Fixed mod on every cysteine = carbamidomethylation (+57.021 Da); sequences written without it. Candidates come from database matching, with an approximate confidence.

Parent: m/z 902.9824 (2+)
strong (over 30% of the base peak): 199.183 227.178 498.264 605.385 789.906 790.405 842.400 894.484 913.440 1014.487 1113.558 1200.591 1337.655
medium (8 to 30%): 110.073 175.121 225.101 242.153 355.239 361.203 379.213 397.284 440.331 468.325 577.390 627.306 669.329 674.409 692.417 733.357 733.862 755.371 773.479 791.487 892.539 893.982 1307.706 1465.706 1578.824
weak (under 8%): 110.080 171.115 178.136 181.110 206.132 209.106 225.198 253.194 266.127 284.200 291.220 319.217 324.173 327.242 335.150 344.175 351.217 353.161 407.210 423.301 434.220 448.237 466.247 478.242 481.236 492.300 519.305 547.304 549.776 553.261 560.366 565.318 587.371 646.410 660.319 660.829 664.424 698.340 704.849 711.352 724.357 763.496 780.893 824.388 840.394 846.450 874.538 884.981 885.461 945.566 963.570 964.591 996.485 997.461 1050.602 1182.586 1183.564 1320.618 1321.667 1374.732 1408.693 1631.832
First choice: LILGAHSVTASGAEHWR 0.99
PTMs: none; Formula: C80H125N25O23; Error: +6.8 ppm; Taxon: Homo sapiens; Neutral mass: 1803.950 Da; Residues whose order the peaks leave open: none
Annotation: y11 (1200.59), y9 (1014.49), y10 (1113.56), y12 (1337.66), b6 (605.39), y7 (842.40), y15²⁺+i (790.41), y8 (913.44), b2 (227.18), a2 (199.18), parent-NH3²⁺ (894.48), y15²⁺ (789.91), y3 (498.26), a6 (577.39), imm(H) (110.07), b7 (692.42), y12²⁺ (669.33), int. ILGA (355.24), y14 (1465.71), parent-H2O²⁺ (893.98), y1 (175.12), y6 (755.37), b8 (791.49), y14²⁺+i (733.86), b8-H2O (773.48), y14²⁺ (733.36), int. HS (225.10), y2 (361.20), b7-H2O (674.41), b9 (892.54), b5 (468.33), b4 (397.28), b14 (1307.71), y4 (627.31), int. LGAH (379.21), a5 (440.33), int. LGA (242.15), int. GAH (266.13), y13 (1408.69), b10 (963.57), y11-NH3 (1183.56), y13²⁺ (704.85), y11-H2O (1182.59), int. ILG (284.20), y12-H2O²⁺ (660.32), b10-H2O (945.57), y15-H2O²⁺ (780.89), y9-NH3 (997.46), int. GAHS (353.16), y5 (698.34), y16²⁺ (846.45), b6-H2O (587.37), a7 (664.42), y12-NH3 (1320.62), y3-NH3 (481.24), a8 (763.50), int. AH (209.11), b9-H2O (874.54), b11 (1050.60), y9-H2O (996.49), y7-H2O (824.39), int. HSV (324.17), y14-H2O²⁺ (724.36), int. LG (171.12), y2-NH3 (344.18), int. AH-CO (181.11)

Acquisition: The sample was taken from Homo sapiens. Cleavage enzyme: trypsin. MS/MS fragmentation: HCD.